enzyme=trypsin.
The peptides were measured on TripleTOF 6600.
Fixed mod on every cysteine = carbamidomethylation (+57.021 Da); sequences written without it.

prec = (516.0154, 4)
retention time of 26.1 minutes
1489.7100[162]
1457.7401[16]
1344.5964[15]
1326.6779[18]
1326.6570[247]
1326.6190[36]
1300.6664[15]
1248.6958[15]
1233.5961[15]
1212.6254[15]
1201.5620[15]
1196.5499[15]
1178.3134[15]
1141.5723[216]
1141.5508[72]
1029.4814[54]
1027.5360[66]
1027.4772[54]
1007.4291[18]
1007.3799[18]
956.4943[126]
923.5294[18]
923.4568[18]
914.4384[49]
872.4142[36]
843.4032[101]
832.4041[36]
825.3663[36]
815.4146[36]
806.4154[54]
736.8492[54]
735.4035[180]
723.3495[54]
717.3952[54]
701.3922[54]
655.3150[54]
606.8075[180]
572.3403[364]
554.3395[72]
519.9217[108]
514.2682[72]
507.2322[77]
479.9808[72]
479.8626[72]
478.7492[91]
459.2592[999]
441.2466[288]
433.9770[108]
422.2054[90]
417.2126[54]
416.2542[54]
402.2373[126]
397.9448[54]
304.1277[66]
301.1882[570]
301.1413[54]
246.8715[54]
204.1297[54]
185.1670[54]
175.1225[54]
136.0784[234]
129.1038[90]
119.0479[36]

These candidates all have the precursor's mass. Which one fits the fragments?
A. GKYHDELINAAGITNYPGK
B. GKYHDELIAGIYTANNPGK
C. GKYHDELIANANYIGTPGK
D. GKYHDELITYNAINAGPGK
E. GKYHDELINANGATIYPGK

C
The b and y ions that match come to 8 for A, 8 for B, 16 for C, 6 for D and 7 for E.

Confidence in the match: near certain
Annotation: {"459.2592": "y5+", "301.1882": "y3+", "572.3403": "y6+", "441.2466": "y5-H2O+", "1326.6570": "b12+", "136.0784": "immonium Y", "1141.5723": "b10+", "606.8075": "b11++", "735.4035": "y7+", "1489.7100": "b13+", "402.2373": "y4+", "956.4943": "b8+", "843.4032": "b7+", "478.7492": "b8++", "129.1038": "y1-H2O+", "422.2054": "b7++", "514.2682": "b9++", "554.3395": "y6-H2O+", "1027.5360": "b9+", "717.3952": "y7-H2O+", "301.1413": "b5++", "655.3150": "b12-NH3++", "736.8492": "b13-NH3++", "815.4146": "a7+", "872.4142": "b16-NH3++"}